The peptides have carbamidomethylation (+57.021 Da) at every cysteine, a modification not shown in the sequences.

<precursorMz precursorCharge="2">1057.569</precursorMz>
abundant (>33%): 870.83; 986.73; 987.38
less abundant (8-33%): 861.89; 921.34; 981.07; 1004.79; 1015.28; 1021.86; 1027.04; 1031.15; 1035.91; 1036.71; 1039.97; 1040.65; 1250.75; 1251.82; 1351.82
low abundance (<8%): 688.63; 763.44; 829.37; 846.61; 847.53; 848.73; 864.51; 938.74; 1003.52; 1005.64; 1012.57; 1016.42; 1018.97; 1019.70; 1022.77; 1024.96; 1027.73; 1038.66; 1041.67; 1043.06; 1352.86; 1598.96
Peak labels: 938.74 -> y_8, 1250.75 -> y_12, 1351.82 -> y_13 +T, 870.83 -> y_17^2, 921.34 -> y_18^2 +T, 763.44 -> b_7, 864.51 -> b_8 +T, 1598.96 -> b_16, 846.61 -> b_8-H2O, 1251.82 -> y_12+i, 1352.86 -> y_13+i
Candidate: CLTPPGHTPGSAPIVININR (prob. 0.90)
Modified residues: only the fixed ones
Formula: C92H152N28O27S
Theoretical neutral mass: 2113.1102 Da
Explained intensity: 34%
Bonds covered: 6 of 19
Source protein: Plexin-A1 (Plxna1, P70206)

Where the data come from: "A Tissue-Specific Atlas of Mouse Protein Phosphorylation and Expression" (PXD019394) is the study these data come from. The sample under study is from Mus musculus. Proteins were digested with trypsin. MS instrument: LTQ Orbitrap | fragmentation: CID. Fragment m/z values are accurate only to about 0.5.